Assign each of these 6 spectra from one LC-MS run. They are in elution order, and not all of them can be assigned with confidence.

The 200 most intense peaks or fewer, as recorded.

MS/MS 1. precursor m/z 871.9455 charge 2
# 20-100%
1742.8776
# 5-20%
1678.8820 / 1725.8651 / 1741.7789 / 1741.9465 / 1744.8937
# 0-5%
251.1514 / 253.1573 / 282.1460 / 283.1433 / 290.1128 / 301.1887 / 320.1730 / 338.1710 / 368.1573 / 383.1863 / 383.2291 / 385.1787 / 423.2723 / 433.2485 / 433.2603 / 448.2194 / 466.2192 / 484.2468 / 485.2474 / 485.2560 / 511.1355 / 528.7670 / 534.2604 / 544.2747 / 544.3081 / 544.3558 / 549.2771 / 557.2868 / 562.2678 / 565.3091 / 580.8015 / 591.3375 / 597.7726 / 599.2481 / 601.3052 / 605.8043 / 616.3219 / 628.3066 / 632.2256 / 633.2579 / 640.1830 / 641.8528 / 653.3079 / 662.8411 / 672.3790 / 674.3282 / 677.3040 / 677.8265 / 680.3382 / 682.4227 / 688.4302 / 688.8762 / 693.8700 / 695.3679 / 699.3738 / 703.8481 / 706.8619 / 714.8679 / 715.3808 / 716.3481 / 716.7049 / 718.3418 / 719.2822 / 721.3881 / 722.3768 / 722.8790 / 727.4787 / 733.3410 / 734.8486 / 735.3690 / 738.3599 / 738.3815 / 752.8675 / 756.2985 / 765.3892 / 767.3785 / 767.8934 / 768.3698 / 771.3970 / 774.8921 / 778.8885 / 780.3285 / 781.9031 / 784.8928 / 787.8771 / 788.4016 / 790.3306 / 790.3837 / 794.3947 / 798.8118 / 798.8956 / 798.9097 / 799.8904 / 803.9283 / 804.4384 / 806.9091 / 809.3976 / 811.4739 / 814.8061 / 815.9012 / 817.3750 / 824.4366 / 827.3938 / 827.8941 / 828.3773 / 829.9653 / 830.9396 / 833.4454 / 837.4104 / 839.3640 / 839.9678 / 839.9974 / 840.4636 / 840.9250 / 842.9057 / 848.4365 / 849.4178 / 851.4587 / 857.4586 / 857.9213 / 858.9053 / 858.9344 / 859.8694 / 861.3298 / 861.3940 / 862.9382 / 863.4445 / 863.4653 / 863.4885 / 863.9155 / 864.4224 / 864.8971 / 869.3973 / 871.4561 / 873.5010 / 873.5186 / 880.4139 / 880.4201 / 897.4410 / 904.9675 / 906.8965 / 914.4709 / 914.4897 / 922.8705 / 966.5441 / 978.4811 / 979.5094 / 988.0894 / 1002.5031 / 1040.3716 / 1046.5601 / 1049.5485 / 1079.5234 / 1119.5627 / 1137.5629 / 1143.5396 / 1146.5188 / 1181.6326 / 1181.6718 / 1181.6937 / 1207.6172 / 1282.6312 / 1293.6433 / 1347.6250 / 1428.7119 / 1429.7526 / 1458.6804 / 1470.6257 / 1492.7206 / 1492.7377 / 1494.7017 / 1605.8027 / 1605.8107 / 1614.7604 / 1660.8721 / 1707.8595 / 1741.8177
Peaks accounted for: y6 (735.3690), y7 +K (863.4653), y8 +D (978.4811), y13 (1492.7377), y14 +I (1605.8107), b2 +HI (251.1514), b5 +SIN (565.3091), b7 +EA (765.3892), b8 +D (880.4139), b11 +KQA (1207.6172), b12^2+ +M(ox) (677.8265), b14^2+ +LE (798.8956), y6-NH3 (718.3418), y8-CH4SO (914.4897), y13-NH3^2+ (738.3599), b3-H2O (320.1730), b4-H2O (433.2603), b14-NH3^2+ (790.3837), parent-H2O^2+ (862.9382), parent (1742.8776), parent-H2O^2+ isotope (863.4445)
Putative IDs:
* HISINEADKQAM(ox)LEK, probability 90%
Formula: C73H123N21O26S | Calculated monoisotopic mass: 1741.8669 Da

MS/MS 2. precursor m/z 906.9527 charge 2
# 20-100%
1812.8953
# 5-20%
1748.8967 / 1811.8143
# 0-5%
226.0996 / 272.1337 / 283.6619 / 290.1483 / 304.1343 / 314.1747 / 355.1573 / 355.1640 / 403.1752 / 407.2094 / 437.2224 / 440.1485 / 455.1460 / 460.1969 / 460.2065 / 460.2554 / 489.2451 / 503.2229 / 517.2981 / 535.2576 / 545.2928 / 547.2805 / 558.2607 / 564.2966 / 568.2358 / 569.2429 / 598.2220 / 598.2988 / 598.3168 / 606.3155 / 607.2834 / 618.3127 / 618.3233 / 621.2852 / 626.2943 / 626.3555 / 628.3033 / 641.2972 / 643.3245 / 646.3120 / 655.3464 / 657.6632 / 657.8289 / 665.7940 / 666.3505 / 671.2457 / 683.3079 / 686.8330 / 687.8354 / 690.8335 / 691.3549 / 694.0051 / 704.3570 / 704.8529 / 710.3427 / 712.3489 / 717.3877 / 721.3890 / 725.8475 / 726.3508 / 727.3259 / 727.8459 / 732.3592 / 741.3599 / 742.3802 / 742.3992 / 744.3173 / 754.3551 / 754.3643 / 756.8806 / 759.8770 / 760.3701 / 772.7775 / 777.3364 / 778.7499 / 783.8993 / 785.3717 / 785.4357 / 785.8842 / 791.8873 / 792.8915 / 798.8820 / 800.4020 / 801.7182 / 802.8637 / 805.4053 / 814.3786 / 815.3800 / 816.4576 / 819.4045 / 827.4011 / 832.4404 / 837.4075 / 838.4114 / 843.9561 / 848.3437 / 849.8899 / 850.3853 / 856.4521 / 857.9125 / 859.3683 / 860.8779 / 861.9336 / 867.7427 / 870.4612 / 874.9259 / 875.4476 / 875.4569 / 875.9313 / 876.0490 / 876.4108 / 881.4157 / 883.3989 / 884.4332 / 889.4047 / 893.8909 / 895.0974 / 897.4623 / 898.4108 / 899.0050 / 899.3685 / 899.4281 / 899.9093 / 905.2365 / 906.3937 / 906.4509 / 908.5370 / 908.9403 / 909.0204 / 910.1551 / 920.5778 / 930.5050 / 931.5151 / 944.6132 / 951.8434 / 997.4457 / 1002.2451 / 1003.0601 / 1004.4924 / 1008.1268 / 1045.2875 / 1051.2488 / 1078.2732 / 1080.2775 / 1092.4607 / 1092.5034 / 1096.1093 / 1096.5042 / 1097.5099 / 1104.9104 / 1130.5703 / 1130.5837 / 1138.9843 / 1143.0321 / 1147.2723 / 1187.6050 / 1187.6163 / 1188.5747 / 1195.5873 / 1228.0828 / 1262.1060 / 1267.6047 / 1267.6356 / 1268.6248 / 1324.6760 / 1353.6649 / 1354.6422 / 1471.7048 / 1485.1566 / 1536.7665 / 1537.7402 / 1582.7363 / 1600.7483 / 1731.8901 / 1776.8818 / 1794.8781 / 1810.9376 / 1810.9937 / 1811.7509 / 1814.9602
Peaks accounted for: y2 +DR (290.1483), y4 +GL (460.2554), y5 +S (547.2805), y6 +A (618.3233), y7 +V (717.3877), y8 +V (816.4576), y9 +N (930.5050), y11 +AE (1130.5837), y12 +G (1187.6050), y13 +H (1324.6760), y14 +M(ox) (1471.7048), y15 +E (1600.7483), b4 (489.2451), b5 +H (626.2943), b7 +GA (754.3551), b8 +E (883.3989), b9 +N (997.4457), b10 +V (1096.5042), b11 +V (1195.5873), b11^2+ (598.2988), b13 +AS (1353.6649), y2-H2O (272.1337), y14-NH3^2+ (727.8459), y15-H2O (1582.7363), b8-CH4SO (819.4045), parent (1812.8953), y9 isotope (931.5151), b10 isotope (1097.5099)
Putative IDs:
* LVEM(ox)HGAENVVASGLDR, probability 90%
Formula: C75H125N23O27S | Calculated monoisotopic mass: 1811.8836 Da

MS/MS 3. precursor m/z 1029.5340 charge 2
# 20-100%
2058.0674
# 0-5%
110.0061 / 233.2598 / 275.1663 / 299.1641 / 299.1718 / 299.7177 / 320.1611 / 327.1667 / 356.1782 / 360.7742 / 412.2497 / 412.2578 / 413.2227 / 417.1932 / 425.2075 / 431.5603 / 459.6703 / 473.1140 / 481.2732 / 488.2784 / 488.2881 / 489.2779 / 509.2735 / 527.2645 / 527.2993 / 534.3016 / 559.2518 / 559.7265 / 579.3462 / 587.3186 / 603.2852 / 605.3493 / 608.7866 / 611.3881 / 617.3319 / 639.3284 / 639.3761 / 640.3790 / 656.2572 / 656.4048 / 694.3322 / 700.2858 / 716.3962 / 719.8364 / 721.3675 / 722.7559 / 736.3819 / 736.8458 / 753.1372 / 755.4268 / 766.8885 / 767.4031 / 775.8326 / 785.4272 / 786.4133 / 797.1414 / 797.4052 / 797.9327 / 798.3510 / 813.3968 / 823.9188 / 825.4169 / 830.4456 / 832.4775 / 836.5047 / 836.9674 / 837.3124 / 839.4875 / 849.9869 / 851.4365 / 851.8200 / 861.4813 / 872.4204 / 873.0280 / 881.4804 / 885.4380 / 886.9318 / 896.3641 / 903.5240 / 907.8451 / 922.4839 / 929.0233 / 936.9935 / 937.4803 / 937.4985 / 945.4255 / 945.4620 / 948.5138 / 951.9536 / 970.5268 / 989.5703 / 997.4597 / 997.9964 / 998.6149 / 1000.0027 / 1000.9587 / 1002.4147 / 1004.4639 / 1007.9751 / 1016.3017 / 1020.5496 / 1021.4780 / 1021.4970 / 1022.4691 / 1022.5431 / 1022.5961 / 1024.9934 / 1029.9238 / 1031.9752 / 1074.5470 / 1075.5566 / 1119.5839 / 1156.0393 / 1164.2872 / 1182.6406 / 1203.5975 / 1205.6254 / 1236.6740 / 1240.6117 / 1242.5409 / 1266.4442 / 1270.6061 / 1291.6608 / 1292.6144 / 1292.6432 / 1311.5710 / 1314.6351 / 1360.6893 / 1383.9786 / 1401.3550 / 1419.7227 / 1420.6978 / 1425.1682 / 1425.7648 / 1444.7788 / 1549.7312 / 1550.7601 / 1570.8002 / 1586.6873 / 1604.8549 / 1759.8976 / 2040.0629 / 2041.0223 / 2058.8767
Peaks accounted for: y4 (488.2784), y5 +E (617.3319), y6 +V (716.3962), y7 +N (830.4456), y8 +D (945.4620), y13^2+ (766.8885), y14^2+ +N (823.9188), y15 +I (1759.8976), y16^2+ +I (936.9935), b3 +NAI (299.1718), b4 +I (412.2578), b6 +NI (639.3761), b13^2+ (721.3675), b14 +E (1570.8002), y7-NH3 (813.3968), b5-NH3 (509.2735), a6 (611.3881), parent-H2O^2+ (1020.5496), parent (2058.0674), y16^2+ isotope (937.4985)
Putative IDs:
* NAIINIQSMKDNVELAER, probability 60%

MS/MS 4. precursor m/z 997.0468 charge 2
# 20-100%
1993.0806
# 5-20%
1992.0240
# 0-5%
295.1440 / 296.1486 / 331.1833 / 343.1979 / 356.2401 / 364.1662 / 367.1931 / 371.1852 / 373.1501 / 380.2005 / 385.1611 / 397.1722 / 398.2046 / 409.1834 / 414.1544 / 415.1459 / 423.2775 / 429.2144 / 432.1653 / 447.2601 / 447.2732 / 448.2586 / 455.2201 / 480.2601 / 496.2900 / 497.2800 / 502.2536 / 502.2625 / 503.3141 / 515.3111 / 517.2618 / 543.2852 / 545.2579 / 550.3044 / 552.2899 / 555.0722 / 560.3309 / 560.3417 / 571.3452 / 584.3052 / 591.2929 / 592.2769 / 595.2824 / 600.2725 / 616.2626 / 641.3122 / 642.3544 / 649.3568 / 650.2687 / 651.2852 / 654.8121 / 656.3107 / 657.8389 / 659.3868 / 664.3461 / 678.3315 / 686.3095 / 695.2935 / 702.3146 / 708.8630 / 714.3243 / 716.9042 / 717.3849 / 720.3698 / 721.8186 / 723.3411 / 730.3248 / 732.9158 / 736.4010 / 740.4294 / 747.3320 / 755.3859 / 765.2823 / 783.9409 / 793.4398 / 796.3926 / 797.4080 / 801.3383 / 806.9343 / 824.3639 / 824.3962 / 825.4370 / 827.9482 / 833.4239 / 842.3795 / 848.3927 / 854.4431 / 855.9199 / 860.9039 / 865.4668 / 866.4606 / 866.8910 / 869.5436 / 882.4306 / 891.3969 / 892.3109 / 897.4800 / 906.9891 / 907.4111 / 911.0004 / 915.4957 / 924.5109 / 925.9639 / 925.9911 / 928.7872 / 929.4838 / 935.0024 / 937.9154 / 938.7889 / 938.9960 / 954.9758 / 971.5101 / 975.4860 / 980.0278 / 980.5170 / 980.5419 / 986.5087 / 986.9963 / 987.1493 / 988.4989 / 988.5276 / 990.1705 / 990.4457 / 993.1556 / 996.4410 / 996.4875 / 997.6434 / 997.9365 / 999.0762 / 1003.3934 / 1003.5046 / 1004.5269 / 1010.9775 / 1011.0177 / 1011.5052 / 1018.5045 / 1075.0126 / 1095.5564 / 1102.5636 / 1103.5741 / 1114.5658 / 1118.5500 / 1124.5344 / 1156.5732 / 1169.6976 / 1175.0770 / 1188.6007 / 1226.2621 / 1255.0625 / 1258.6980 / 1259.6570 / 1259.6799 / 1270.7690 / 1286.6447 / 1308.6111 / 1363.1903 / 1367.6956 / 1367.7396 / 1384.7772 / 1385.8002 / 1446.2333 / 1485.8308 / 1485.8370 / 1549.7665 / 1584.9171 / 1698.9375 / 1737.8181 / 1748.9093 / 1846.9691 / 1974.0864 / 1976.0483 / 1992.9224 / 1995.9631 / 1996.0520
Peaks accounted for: y4 (447.2601), y5 +L (560.3417), y8 +PLV (869.5436), y11 +GDK (1169.6976), y13 +NT (1384.7772), y14 +T (1485.8308), y15 +V (1584.9171), y16 +N (1698.9375), b2 +FF (295.1440), b3 +N (409.1834), b6 +VTN (723.3411), b7 +T (824.3962), b10 +GDK (1124.5344), b13^2+ +PLV (717.3849), b17 (1846.9691), y3-NH3 (343.1979), y13-NH3 (1367.7396), y15-H2O^2+ (783.9409), b5-H2O (591.2929), b5-NH3 (592.2769), b13-NH3^2+ (708.8630), b16-H2O^2+ (865.4668), b17-NH3^2+ (915.4957), parent-NH3^2+ (988.5276), parent (1993.0806)
Putative IDs:
* FFNVTNTGDKPLVLSNVK, probability 90%
Formula: C91H145N23O27 | Calculated monoisotopic mass: 1992.0680 Da

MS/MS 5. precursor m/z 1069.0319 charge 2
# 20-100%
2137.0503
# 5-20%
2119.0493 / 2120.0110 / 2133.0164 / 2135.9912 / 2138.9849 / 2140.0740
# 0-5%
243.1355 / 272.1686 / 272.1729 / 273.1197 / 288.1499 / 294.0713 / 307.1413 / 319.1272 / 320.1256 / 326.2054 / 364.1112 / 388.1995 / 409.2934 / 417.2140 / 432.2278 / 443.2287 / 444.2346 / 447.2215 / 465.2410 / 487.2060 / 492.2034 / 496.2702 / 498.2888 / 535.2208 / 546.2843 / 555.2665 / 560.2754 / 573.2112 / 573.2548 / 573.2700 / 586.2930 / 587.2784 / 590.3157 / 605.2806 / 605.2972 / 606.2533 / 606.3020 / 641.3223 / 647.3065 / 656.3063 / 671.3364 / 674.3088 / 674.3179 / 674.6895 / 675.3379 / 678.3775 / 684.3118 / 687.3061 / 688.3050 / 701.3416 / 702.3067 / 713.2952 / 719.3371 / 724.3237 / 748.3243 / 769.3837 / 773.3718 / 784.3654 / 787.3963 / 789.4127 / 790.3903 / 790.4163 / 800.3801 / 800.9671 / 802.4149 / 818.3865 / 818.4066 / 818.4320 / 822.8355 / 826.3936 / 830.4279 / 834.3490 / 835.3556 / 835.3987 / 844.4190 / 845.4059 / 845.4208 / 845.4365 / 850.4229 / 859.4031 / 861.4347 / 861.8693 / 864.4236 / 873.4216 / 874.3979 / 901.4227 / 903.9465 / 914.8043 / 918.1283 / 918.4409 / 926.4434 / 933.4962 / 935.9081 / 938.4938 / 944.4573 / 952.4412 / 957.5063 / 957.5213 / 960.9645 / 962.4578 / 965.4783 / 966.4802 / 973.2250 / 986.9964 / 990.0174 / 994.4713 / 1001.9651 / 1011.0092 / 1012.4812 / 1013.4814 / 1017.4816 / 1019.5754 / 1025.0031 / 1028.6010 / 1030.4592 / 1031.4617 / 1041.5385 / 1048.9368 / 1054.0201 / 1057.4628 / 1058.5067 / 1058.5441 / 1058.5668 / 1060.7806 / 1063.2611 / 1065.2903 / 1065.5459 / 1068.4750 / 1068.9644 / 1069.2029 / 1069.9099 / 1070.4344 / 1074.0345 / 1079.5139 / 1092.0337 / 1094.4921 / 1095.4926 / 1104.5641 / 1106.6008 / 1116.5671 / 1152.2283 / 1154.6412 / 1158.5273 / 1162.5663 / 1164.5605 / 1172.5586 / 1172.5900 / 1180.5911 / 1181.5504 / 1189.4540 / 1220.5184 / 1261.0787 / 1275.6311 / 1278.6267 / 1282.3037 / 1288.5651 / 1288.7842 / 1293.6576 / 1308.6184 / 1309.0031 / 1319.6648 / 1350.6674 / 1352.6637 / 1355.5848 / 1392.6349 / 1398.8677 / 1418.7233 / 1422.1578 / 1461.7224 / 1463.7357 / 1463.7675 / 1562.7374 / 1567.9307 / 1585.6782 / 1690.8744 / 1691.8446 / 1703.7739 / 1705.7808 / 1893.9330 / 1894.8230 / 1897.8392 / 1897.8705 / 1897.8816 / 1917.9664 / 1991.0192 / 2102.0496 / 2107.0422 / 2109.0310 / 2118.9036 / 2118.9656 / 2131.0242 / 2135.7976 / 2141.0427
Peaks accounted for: y2 +PR (272.1729), y5 +EGD (573.2700), y6 +T (674.3088), y7 +I (787.3963), y8 +G (844.4190), y9 +I (957.5063), y10 +T (1058.5441), y11 +N (1172.5900), y12 +F (1319.6648), y13 +V (1418.7233), b4 (447.2215), b6 +GT (605.2972), b7 +N (719.3371), b8 +V (818.4066), b9 +F (965.4783), b10 +N (1079.5139), b12 +TI (1293.6576), b13 +G (1350.6674), b14 +I (1463.7675), y6-H2O (656.3063), y7-H2O (769.3837), y10-NH3 (1041.5385), y19-NH3^2+ (986.9964), b6-H2O (587.2784), b7-NH3 (702.3067), b11-H2O (1162.5663), b12-H2O (1275.6311), a8 (790.4163), parent (2137.0503), b6 isotope (606.3020), y8 isotope (845.4208)
Putative IDs:
* FAIDGTNVFNTIGITEGDPR, probability 90%
Formula: C94H145N25O32 | Calculated monoisotopic mass: 2136.0487 Da

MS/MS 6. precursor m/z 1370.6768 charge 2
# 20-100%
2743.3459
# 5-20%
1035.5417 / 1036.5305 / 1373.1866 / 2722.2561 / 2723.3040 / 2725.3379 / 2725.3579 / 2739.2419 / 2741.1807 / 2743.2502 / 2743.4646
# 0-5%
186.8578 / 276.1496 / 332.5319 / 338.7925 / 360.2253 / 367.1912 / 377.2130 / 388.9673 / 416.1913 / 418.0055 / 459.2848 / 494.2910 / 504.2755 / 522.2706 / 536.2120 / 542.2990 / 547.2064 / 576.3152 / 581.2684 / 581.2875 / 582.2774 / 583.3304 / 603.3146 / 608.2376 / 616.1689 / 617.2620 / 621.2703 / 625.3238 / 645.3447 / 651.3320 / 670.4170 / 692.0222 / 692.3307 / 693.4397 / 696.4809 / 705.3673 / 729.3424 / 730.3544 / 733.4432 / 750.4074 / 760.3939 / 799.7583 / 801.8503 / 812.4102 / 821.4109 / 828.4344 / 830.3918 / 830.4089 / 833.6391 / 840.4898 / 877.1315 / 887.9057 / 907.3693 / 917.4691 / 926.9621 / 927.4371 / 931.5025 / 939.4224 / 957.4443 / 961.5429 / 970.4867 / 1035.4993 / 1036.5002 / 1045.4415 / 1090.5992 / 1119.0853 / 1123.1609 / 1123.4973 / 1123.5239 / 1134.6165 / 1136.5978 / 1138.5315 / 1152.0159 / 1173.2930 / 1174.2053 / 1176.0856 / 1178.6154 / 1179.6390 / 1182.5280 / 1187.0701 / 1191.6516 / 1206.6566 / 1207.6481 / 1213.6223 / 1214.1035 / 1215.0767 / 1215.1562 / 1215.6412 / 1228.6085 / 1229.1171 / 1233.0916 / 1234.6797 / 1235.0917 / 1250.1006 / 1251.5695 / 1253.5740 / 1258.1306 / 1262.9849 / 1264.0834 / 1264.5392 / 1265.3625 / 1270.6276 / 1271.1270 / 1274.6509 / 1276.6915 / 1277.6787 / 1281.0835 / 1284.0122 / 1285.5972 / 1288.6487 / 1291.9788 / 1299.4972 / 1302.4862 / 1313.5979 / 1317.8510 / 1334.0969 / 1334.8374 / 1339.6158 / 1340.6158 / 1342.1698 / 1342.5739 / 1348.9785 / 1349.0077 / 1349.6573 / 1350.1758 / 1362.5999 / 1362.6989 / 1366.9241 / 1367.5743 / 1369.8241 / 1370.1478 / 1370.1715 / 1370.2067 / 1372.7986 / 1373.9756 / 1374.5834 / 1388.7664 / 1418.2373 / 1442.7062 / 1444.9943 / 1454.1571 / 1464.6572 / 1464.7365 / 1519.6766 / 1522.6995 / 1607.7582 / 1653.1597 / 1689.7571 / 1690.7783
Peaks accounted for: y4 (504.2755), y5 +F (651.3320), y6 +V (750.4074), y9 +PST (1035.5417), y10 +V (1134.6165), y12 +AA (1276.6915), b5 (581.2684), b8 +FTQ (957.4443), b10 +YM (1251.5695), b12 +NV (1464.6572), b22^2+ (1233.0916), b8-H2O (939.4224)
Putative IDs:
* NSLHEFTQYMNVAAVPSTVFLDEK, probability 90%
Formula: C123H186N30O39S | Calculated monoisotopic mass: 2739.3214 Da

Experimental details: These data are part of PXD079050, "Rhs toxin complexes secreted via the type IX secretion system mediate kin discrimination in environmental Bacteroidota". The sample was taken from Chryseobacterium nematophagum. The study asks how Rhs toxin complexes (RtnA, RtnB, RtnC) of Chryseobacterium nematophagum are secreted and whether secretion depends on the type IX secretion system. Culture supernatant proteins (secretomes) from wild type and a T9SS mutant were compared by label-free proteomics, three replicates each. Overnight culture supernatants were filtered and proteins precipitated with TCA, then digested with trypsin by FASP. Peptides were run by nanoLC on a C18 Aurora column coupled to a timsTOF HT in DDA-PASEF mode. Conditions of this sample: material: culture supernatant (secreted proteins); time: overnight culture; extract: TCA precipitation. Proteins were digested with trypsin. Acquisition instrument: timsTOF HT.